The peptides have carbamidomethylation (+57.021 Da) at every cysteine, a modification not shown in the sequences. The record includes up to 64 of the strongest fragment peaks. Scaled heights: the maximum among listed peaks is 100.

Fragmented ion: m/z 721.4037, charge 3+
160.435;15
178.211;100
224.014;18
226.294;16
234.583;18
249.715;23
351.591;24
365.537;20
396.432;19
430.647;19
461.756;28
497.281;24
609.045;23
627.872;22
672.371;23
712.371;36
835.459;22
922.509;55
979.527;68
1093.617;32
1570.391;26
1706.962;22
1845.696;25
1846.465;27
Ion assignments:
497.28,y5
712.37,y7 +TN
922.51,y9 +PL
461.76,y9^2
979.53,y10 +G
672.37,int(PTVFNL)
Peptide candidates:
1. EIGVPTVFNLLGPLTNPAGPR (confidence 0.60)
2. something unlisted (confidence 0.40)
Neutral mass: 2161.189 Da

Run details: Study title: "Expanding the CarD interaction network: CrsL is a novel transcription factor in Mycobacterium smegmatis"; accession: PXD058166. Taxonomy: Mycolicibacterium smegmatis. Conditions of this sample: material: cells; genotype: ApeB-FLAG; treatment: anhydrotetracycline induction; dose: 10 ng/mL anhydrotetracycline; time: stationary phase (24 h); medium: Middlebrook 7H9 with 0.2% glycerol and 0.05% Tween 80; extract: anti-FLAG immunoprecipitation eluate. Digested with trypsin. Setup: Orbitrap Fusion Lumos, HCD.